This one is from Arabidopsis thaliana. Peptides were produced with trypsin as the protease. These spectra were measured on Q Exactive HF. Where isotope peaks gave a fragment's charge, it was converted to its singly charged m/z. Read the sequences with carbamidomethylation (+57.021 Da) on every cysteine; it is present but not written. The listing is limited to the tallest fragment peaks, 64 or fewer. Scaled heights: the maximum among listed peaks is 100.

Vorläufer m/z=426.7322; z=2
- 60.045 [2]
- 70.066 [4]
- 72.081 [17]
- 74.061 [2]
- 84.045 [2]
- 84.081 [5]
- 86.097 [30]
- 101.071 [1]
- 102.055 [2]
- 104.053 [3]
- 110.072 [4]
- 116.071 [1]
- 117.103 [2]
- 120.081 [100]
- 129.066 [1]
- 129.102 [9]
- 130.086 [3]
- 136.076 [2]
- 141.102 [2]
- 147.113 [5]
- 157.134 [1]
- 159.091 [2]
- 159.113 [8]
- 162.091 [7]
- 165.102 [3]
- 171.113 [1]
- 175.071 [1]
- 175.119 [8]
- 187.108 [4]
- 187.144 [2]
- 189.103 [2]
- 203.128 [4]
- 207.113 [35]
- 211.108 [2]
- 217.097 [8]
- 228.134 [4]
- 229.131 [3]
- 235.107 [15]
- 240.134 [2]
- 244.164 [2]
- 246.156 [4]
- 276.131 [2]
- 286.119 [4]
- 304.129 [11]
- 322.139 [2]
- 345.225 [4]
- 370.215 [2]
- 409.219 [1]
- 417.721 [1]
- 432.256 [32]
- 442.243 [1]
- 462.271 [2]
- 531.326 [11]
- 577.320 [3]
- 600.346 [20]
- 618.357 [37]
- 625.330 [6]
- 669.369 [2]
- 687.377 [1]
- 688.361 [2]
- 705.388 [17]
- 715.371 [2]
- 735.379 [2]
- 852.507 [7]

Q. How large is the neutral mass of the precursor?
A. That works out to 851.450 Da: (m/z − 1.00728) × 2.

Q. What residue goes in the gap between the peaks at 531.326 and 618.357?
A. The observed gap, 87.031, agrees with the residue mass of serine (S), 87.032.

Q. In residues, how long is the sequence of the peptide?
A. Number of residues: 8.

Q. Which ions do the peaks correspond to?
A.
60.045	S immonium
72.081	V immonium
120.081	F immonium
159.113	internal SV-CO
171.113	internal VA
175.071	internal SS
175.119	y1+
187.108	internal SV
207.113	a2+
217.097	b2-H2O+
229.131	y2-NH3+
235.107	b2+
246.156	y2+
304.129	b3-H2O+
322.139	b3+
345.225	y3+
432.256	y4+
531.326	y5+
600.346	y6-H2O+
618.357	y6+
687.377	y7-H2O+
688.361	y7-NH3+
705.388	y7+

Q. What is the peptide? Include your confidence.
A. FSSVSVAR
Conf.: 99%

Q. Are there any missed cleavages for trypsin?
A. No missed sites.

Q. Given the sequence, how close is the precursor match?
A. The calculated m/z comes out at 426.7323, for an error of -0.3 ppm.

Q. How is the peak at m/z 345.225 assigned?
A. m/z 345.225: y3+, the last 3 residues (VAR), charge 1+.

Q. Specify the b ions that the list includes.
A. b2 and b3.